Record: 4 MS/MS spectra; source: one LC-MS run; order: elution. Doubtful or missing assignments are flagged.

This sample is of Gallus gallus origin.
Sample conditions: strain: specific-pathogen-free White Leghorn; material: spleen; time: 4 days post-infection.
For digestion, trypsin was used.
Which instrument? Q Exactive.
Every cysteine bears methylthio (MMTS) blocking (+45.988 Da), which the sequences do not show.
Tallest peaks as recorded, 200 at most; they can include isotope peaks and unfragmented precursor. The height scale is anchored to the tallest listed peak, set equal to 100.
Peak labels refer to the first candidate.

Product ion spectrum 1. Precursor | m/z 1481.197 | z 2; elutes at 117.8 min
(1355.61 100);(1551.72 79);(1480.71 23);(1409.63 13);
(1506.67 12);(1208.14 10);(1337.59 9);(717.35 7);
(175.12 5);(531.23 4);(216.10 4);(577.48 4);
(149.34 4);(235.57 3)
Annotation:
y_1: 175.12
y_6: 717.35
y_12: 1355.61
y_14: 1551.72
y_12-H2O: 1337.59
int. SQ: 216.10
Likeliest peptide: LLSQEEGEYFNVPVPPEGEEGNEELR picked at isotope +1
ID confidence: 0.60
Runners-up: something unlisted, 0.40

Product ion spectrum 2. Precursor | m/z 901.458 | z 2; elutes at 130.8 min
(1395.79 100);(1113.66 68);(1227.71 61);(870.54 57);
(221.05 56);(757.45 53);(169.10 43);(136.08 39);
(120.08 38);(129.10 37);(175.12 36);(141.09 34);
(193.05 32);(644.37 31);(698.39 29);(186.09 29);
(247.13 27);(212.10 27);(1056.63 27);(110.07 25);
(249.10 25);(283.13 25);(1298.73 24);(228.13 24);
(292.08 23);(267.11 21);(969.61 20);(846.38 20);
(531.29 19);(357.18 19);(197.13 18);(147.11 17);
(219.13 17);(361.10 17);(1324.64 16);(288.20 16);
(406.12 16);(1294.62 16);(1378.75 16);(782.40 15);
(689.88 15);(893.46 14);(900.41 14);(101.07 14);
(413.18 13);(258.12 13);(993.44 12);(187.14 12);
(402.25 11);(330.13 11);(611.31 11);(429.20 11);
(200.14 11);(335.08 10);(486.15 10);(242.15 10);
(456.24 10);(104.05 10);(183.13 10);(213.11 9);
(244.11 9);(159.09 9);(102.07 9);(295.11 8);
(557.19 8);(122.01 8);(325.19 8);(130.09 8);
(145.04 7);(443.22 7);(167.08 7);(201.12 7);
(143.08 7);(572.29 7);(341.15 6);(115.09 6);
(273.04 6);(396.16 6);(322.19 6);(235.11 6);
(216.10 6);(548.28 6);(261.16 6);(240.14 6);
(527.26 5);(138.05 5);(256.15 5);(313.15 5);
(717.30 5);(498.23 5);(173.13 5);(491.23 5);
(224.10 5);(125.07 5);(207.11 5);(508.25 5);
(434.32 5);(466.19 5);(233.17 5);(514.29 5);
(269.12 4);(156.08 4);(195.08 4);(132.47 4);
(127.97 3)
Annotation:
y_1: 175.12
y_2: 288.20
y_3: 402.25
y_4: 531.29
y_5: 644.37
y_6: 757.45
y_7: 870.54
y_8: 969.61
y_9: 1056.63
y_10: 1113.66
y_11: 1227.71
y_12: 1298.73
y_13: 1395.79
y_13++: 698.39
b_3: 292.08
b_4: 406.12
y_13-NH3: 1378.75
y_13-NH3++: 689.88
b_5-NH3: 486.15
b_6-NH3: 557.19
a_2: 193.05
int. CAN: 335.08
int. LEN: 357.18
Likeliest peptide: ACANPANGSVILLENLR picked at isotope +1
ID confidence: 0.98
Runners-up: n/a

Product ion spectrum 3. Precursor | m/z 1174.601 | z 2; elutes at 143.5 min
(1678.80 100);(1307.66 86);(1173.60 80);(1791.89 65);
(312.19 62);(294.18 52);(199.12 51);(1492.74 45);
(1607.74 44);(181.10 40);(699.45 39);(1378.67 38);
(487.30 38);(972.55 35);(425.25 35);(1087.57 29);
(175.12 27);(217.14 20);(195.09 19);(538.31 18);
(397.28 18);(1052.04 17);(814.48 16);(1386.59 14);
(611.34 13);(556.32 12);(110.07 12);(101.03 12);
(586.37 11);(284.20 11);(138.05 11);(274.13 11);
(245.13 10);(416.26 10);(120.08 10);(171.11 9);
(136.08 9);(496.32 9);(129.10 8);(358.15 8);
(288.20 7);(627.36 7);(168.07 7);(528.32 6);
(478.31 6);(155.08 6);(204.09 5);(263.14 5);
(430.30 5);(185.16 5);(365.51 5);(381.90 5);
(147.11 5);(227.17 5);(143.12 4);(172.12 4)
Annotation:
y_1: 175.12
y_2: 288.20
y_3: 416.26
y_4: 487.30
y_5: 586.37
y_6: 699.45
y_7: 814.48
y_9: 972.55
y_10: 1087.57
y_12: 1307.66
y_14: 1492.74
y_16: 1678.80
y_17: 1791.89
y_20++: 1052.04
b_2: 245.13
b_5: 556.32
b_5-H2O: 538.31
a_2: 217.14
a_5: 528.32
int. VA-CO: 143.12
int. VA: 171.11
int. II: 227.17
int. LVA: 284.20
int. IPT-H2O: 294.18
int. IPT: 312.19
int. PTIIA: 496.32
int. PTIIAD: 611.34
Imm-Y: 136.08
Likeliest peptide: MIPTIIADNAGYDSADLVAQLR picked at isotope +1
ID confidence: 0.99
Runners-up: n/a

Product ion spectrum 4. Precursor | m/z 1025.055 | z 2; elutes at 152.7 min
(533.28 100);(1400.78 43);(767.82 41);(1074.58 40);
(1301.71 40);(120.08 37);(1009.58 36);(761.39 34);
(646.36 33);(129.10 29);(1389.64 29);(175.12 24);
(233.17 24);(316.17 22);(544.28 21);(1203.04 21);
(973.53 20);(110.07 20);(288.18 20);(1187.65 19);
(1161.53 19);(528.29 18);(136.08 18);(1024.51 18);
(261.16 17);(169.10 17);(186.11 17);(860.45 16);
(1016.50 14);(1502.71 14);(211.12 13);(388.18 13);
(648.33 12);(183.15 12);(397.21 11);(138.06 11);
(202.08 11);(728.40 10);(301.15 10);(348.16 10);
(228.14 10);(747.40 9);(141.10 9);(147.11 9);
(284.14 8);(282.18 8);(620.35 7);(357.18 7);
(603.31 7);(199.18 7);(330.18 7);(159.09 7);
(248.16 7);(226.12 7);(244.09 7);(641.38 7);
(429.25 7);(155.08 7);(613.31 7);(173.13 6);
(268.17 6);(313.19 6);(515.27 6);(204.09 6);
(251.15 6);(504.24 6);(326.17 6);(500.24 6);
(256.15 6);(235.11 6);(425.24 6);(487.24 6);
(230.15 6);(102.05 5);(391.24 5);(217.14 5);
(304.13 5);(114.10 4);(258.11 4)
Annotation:
y_1: 147.11
y_2: 248.16
y_5: 533.28
y_6: 646.36
y_7: 761.39
y_8: 860.45
y_9: 973.53
y_10: 1074.58
y_11: 1187.65
y_12: 1301.71
y_13: 1400.78
b_2: 261.16
b_6: 648.33
b_7: 747.40
y_2-H2O: 230.15
y_5-H2O: 515.27
b_3-H2O: 330.18
a_2: 233.17
int. PG: 155.08
int. SN: 202.08
int. NL: 228.14
int. FS: 235.11
int. LPG: 268.17
int. SNV: 301.15
int. NVV: 313.19
int. DLP: 326.17
int. SSNV: 388.18
Imm-F: 120.08
Likeliest peptide: IFSSNVVNLTLVDLPGMTK picked at isotope +1
ID confidence: 0.98
Runners-up: n/a